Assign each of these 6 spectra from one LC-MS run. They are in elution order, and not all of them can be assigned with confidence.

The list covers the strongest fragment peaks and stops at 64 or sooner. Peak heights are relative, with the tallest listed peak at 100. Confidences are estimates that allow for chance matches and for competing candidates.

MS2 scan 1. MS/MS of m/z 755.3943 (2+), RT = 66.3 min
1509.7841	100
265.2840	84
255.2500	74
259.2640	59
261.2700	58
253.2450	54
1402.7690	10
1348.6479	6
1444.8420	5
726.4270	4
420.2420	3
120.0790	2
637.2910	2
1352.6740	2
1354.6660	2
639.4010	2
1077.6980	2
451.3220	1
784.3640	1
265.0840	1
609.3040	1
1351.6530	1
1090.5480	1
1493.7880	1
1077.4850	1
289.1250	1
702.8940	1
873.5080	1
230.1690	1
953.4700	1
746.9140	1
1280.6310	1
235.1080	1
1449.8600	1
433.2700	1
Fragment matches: 451.3220: y1 +K[+304.2071] | 639.4010: y3 +TS | 726.4270: y4 +S | 873.5080: y5 +F | 1090.5480: y7 +GC[+57.0215] | 420.2420: b1 +[+304.2071]-D | 637.2910: b3 +GC[+57.0215] | 784.3640: b4 +F | 609.3040: a3 | 1509.7841: parent | 120.0790: imm. F
ID: [+304.2071]-DGC[+57.0215]FSTSK[+304.2071]
Assignment confidence: 80%
Close rivals: none of these 20%

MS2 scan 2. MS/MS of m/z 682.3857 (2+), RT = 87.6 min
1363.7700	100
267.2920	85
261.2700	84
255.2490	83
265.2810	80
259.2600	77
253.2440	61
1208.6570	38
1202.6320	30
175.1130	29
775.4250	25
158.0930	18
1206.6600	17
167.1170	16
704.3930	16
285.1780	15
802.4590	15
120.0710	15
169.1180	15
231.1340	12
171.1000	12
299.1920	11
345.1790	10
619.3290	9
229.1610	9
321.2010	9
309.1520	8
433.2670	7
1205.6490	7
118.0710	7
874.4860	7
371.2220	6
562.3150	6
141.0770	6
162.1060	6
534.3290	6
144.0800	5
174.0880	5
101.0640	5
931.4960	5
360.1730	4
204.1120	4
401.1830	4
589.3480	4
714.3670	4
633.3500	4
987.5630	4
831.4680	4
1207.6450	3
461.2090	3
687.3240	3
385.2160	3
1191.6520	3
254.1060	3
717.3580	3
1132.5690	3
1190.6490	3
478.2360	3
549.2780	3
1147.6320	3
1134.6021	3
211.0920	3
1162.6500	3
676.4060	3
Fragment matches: 589.3480: y5 | 802.4590: y8 +AAA | 931.4960: y9 +E | 433.2670: b1 +[+304.2071]-Q | 562.3150: b2 +E | 633.3500: b3 +A | 704.3930: b4 +A | 775.4250: b5 +A | 874.4860: b6 +V | 987.5630: b7 +L | 158.0930: y1-17 | 360.1730: y3-17 | 534.3290: a2 | 1363.7700: parent
ID: [+304.2071]-QEAAAVLMAR
Assignment confidence: 85%
Close rivals: none of these 15%
Precursor mass error: -3.3 ppm | Cleavage: one end was not made by the enzyme | Order not fixed by the main ion series: M8-R10

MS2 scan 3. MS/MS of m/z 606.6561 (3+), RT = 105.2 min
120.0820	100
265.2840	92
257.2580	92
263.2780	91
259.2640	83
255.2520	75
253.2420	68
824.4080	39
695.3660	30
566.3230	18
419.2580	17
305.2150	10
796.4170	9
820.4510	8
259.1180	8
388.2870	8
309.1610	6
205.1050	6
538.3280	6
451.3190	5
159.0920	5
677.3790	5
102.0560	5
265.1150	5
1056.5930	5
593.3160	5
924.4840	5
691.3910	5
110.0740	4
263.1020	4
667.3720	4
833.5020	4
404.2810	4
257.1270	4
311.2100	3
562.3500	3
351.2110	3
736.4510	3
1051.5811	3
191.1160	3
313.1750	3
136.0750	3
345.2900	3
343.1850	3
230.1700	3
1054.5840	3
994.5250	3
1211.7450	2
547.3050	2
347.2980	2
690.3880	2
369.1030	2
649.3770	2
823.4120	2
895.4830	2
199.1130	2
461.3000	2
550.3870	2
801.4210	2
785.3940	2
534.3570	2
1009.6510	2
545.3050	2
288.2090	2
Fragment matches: 451.3190: y1 +K[+304.2071] | 677.3790: y3 +D[-18.0106]E | 895.4830: y5 +AF | 419.2580: b1 +[+304.2071]-N | 566.3230: b2 +F | 695.3660: b3 +E | 824.4080: b4 +E | 994.5250: b6 +VA | 562.3500: y2-18 | 538.3280: a2 | 667.3720: a3 | 796.4170: a4 | 102.0560: imm. E | 120.0820: imm. F | 305.2150: tag ion
ID: [+304.2071]-NFEEVAFD[-18.0106]EK[+304.2071]
Assignment confidence: 70%
Close rivals: [+304.2071]-NFEEVAFDE[-18.0106]K[+304.2071] 20%

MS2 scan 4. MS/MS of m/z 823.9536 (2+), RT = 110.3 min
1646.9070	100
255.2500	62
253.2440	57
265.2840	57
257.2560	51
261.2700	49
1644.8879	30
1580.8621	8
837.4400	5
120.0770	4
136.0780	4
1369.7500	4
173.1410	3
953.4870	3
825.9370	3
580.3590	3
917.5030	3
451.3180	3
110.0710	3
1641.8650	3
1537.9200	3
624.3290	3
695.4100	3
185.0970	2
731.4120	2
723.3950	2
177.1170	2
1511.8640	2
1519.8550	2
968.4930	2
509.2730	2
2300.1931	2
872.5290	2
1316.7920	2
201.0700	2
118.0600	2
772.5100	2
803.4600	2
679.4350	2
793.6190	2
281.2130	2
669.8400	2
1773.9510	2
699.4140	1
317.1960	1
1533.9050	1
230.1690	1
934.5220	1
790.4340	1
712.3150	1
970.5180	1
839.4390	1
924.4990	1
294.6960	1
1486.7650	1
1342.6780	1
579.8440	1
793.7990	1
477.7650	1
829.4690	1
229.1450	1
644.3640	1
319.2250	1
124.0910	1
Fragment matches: 451.3180: y1 +K[+304.2071] | 580.3590: y2 +E | 679.4350: y3 +V | 924.4990: y5 +NM | 624.3290: b3 +[+304.2071]-GDF | 723.3950: b4 +V | 837.4400: b5 +N | 968.4930: b6 +M | 1646.9070: parent
ID: [+304.2071]-GDFVNMVEK[+304.2071]
Assignment confidence: 65%
Close rivals: none of these 35%

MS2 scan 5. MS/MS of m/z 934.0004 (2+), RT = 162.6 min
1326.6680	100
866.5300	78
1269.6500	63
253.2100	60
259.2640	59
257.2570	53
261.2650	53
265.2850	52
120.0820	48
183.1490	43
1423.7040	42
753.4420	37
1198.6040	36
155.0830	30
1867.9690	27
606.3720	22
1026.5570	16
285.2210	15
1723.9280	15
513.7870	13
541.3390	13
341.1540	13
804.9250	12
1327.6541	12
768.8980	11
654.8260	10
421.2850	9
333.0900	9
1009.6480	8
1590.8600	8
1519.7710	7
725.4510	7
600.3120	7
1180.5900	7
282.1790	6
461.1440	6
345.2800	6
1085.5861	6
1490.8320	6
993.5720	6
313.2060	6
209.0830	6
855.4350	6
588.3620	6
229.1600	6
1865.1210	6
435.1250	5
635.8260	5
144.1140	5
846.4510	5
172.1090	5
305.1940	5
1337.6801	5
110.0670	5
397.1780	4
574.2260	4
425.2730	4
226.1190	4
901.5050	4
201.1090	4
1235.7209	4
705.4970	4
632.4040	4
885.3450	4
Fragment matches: 541.3390: y6 | 606.3720: b3 +[+304.2071]-SIT | 753.4420: b4 +F | 866.5300: b5 +L | 1026.5570: b6 +C[+57.0215] | 1198.6040: b8 +GD | 1269.6500: b9 +A | 1326.6680: b10 +G | 1423.7040: b11 +P | 588.3620: b3-18 | 1180.5900: b8-18 | 725.4510: a4 | 226.1190: AGP internal | 282.1790: PLA internal | 120.0820: imm. F
ID: [+304.2071]-SITFLC[+57.0215]GDAGPLAVAA
Assignment confidence: 99%
Precursor mass error: -1.0 ppm | Cleavage: one end was not made by the enzyme | Order not fixed by the main ion series: S1-T3, G7-D8, L12-A16

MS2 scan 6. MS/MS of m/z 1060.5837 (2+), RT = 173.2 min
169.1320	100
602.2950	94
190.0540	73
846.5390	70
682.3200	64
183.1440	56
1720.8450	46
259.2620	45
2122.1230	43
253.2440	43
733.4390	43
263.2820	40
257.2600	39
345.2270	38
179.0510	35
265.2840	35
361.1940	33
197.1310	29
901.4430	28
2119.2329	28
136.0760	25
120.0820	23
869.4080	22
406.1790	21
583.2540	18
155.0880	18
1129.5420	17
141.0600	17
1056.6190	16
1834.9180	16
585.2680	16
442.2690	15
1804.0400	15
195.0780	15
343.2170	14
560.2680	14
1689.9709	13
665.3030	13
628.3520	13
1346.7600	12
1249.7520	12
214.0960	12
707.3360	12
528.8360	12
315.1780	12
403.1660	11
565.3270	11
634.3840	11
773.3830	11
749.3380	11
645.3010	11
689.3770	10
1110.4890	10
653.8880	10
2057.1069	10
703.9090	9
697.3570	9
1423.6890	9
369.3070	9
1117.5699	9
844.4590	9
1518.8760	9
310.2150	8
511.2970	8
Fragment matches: 179.0510: y1 +C[+57.0215] | 406.1790: y3 +LN | 602.2950: y5 +PV | 901.4430: y8 +EGI | 634.3840: b3 +[+304.2071]-ESL | 733.4390: b4 +V | 846.5390: b5 +L | 1518.8760: b11 | 585.2680: y5-17 | 310.2150: VLP internal | 136.0760: imm. Y
ID: [+304.2071]-ESLVLPIYEGIPVLNC[+57.0215]
Assignment confidence: 50%
Close rivals: none of these 50%

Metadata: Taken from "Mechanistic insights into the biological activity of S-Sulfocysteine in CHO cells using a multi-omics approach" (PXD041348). organism=Cricetulus griseus. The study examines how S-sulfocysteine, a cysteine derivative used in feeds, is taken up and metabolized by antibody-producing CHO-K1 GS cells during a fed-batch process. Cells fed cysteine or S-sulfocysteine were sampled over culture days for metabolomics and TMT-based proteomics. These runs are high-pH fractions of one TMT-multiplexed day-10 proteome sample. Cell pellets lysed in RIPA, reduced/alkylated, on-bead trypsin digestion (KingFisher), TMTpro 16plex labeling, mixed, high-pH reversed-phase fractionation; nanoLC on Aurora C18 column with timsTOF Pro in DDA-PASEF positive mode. Sample details: run type: fraction series; strain: CHO-K1 GS; material: cells; extract: tryptic peptides, high pH reversed-phase fraction; fraction: fraction 3. Proteolysis: trypsin. Tandem mass spectra were obtained on timsTOF Pro.